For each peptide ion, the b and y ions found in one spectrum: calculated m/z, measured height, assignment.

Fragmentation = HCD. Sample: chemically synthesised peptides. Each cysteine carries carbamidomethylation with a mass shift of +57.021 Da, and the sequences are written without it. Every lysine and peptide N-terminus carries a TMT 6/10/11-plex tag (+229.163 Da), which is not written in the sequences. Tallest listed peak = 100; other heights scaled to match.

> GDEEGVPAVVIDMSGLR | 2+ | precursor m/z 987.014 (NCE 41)
175.1190/40 [y1+]
287.1917/10 [b1+]
288.2030/4 [y2+]
345.2245/5 [y3+]
402.2186/59 [b2+]
432.2565/8 [y4+]
531.2612/26 [b3+]
563.2970/100 [y5+]
660.3038/34 [b4+]
678.3239/9 [y6+]
717.3253/89 [b5+]
791.4080/6 [y7+]
816.3937/61 [b6+]
890.4764/7 [y8+]
913.4465/4 [b7+]
984.4836/20 [b8+]
989.5448/5 [y9+]
1060.5819/2 [y10+]
1083.5520/9 [b9+]
1157.6348/27 [y11+]
1256.7031/3 [y12+]
1313.7246/6 [y13+]
1571.8098/3 [y15+]

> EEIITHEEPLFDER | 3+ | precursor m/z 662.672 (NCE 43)
175.1190/37 [y1+]
304.1616/100 [y2+]
359.2128/20 [b1+]
419.1885/4 [y3+]
476.7687/6 [b6++]
488.2554/86 [b2+]
541.2900/4 [b7++]
566.2569/5 [y4+]
601.3395/72 [b3+]
605.8113/3 [b8++]
654.3376/1 [b9++]
679.3409/4 [y5+]
714.4235/36 [b4+]
776.3937/27 [y6+]
815.4712/28 [b5+]
905.4363/5 [y7+]
906.4487/5 [b13++]
1034.4789/6 [y8+]
1171.5378/1 [y9+]

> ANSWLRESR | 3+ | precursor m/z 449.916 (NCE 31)
175.1190/33 [y1+]
262.1510/100 [y2+]
274.1510/4 [y4++]
301.2073/9 [b1+]
330.6930/38 [y5++]
391.1936/27 [y3+]
415.2502/29 [b2+]
423.7327/5 [y6++]
467.2487/6 [y7++]
479.2770/28 [b6++]
502.2823/90 [b3+]
524.2701/13 [y8++]
543.7983/59 [b7++]
547.2947/3 [y4+]
587.3143/26 [b8++]
660.3787/12 [y5+]
688.3616/44 [b4+]
801.4457/6 [b5+]
933.4901/2 [y7+]

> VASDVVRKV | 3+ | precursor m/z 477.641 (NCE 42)
316.2263/4 [y3++]
329.2386/21 [b1+]
365.7605/17 [y4++]
400.2757/16 [b2+]
415.2947/48 [y5++]
475.3441/30 [y2+]
478.7899/4 [b7++]
487.3078/12 [b3+]
551.8427/15 [y8++]
602.3347/100 [b4+]
701.4031/22 [b5+]
800.4716/6 [b6+]
1102.6782/4 [y8+]

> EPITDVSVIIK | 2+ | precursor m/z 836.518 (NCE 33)
359.2128/100 [b1+]
376.2757/51 [y1+]
456.2656/3 [b2+]
489.3598/33 [y2+]
569.3496/14 [b3+]
602.4438/36 [y3+]
657.4157/4 [y10++]
670.3973/11 [b4+]
701.5123/13 [y4+]
785.4243/43 [b5+]
788.5443/32 [y5+]
884.4927/12 [b6+]
887.6127/29 [y6+]
971.5247/15 [b7+]
1002.6396/11 [y7+]
1070.5931/18 [b8+]
1103.6874/16 [y8+]
1183.6771/25 [b9+]
1296.7612/12 [b10+]
1313.8242/66 [y10+]

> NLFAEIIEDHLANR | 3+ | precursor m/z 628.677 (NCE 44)
175.1190/20 [y1+]
289.1619/6 [y2+]
305.6746/7 [y5++]
344.2131/45 [b1+]
360.1990/25 [y3+]
363.1881/2 [y6++]
457.2972/77 [b2+]
473.2831/30 [y4+]
604.3656/73 [b3+]
610.3420/63 [y5+]
675.4027/70 [b4+]
725.3689/15 [y6+]
804.4453/100 [b5+]
854.4115/23 [y7+]
917.5294/14 [b6+]
967.4955/15 [y8+]
1030.6134/1 [b7+]
1080.5796/3 [y9+]
1159.6560/1 [b8+]
1209.6222/1 [y10+]
1274.6830/2 [b9+]
1280.6593/2 [y11+]

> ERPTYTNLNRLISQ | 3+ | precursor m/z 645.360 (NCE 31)
147.0764/62 [y1+]
234.1084/100 [y2+]
258.1606/39 [b2++]
347.1925/6 [y3+]
357.2108/10 [b4++]
489.2663/14 [b6++]
515.3139/7 [b2+]
546.2878/32 [b7++]
611.3329/8 [y10++]
659.8513/10 [b9++]
730.4206/40 [y6+]
737.9019/11 [b10++]
788.4337/8 [y13++]
794.4438/15 [b11++]
850.9859/31 [b12++]
894.5019/23 [b13++]
957.5476/16 [y8+]
1058.5953/18 [y9+]